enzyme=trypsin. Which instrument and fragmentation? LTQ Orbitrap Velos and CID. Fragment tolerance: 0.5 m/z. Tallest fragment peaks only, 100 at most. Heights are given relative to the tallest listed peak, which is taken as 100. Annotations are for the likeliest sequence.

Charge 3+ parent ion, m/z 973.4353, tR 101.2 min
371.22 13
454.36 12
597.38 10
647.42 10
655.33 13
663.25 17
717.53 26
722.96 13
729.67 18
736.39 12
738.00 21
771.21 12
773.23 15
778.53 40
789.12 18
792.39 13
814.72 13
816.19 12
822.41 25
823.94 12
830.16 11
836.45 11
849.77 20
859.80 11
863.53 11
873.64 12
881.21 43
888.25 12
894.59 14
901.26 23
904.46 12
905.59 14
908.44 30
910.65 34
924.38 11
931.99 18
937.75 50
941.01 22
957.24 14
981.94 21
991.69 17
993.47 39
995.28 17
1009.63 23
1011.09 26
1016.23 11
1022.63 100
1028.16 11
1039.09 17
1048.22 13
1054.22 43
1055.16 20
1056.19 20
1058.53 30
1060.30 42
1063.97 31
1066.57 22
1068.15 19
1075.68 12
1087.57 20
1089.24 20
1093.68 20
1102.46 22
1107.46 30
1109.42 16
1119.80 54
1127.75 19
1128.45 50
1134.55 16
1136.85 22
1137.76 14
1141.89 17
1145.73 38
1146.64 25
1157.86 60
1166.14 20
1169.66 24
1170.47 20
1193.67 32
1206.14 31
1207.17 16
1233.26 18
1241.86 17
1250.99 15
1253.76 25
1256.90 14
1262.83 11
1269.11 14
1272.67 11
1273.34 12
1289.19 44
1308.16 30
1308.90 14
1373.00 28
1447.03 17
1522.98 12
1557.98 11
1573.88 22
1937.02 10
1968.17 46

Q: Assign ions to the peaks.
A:
* 1157.86 = b11+
* 778.53 = b15-H2O++
* 1145.73 = y9+
* 1308.16 = b24++
* 1373.00 = b25++
* 717.53 = y6-NH3+
* 1146.64 = y9+ iso1
* 1573.88 = b15+
* 1136.85 = b21++
* 738.00 = b14++
* 1127.75 = y9-H2O+ or b21-H2O++
* 1241.86 = b23-H2O++
* 1250.99 = b23++
* 823.94 = y14++
* 1016.23 = y17++
* 1272.67 = b12+
* 863.53 = y7-H2O+
* 647.42 = y5+
* 1937.02 = b18+

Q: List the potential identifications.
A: SVDDAEAEAIRDSDVTVYTM[+15.9949]SDIDER
Match probability: 99%